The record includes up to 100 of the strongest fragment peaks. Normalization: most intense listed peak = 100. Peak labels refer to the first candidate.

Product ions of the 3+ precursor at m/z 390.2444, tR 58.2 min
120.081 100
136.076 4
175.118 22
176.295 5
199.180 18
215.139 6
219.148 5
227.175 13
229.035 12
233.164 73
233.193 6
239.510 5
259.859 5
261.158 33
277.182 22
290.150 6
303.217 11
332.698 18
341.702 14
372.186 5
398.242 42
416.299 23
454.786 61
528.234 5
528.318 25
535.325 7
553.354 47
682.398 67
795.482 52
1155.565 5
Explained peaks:
| m/z | ion |
|---|---|
| 175.118 | y1 |
| 303.217 | y2 |
| 416.299 | y3 |
| 553.354 | y4 |
| 277.182 | y4^2 |
| 682.398 | y5 |
| 341.702 | y5^2 |
| 795.482 | y6 |
| 398.242 | y6^2 |
| 454.786 | y7^2 |
| 528.318 | y8^2 |
| 261.158 | b2 |
| 332.698 | y5-H2O^2 |
| 233.164 | a2 |
| 199.180 | LL-CO internal |
| 227.175 | LL internal |
| 120.081 | imm. F |
Putative IDs:
- LFLLEHLKR	very strong
Elemental formula: C56H93N15O12
Intensity explained: 89%
Cleavages seen: 8 of 8
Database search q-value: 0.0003
Peptide ends: one end was not made by the enzyme
Order taken from the database: none

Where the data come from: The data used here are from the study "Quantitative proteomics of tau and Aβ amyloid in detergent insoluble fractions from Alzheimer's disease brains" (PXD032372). The material is from Homo sapiens. Sample details: material: frontal cortex; clinical group: Alzheimer's disease. The proteins had been digested by trypsin. Setup: Orbitrap Eclipse, HCD.